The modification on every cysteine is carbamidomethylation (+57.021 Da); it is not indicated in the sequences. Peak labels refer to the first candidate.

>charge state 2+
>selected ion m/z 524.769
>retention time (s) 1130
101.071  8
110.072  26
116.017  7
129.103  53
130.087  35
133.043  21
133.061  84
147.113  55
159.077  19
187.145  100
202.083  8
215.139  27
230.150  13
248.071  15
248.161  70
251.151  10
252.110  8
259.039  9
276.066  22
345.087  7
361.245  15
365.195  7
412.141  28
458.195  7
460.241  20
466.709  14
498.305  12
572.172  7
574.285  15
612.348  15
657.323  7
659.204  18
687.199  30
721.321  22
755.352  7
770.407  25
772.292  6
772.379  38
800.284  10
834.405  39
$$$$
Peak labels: 147.113 y1, 248.161 y2, 460.241 y4, 574.285 y5, 721.321 y6, 834.405 y7, 215.139 b2, 129.103 y1-H2O, 130.087 y1-NH3, 230.150 y2-H2O, 657.323 y6-CH4SO, 770.407 y7-CH4SO, 187.145 a2
Proposed peptide: TLLM[+15.9949]NPDTK
Confidence: secure
Calculated monoisotopic mass: 1047.5270 Da
Explained intensity: 51%
Bond coverage: 6 of 8
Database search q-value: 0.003
Source protein: Ceruloplasmin (Cp, Q61147)
Specificity: one end was not made by the enzyme

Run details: The sample derives from Mus musculus. Sample details: material: blood plasma. Proteins were subjected to digestion with trypsin. Fragmented using HCD.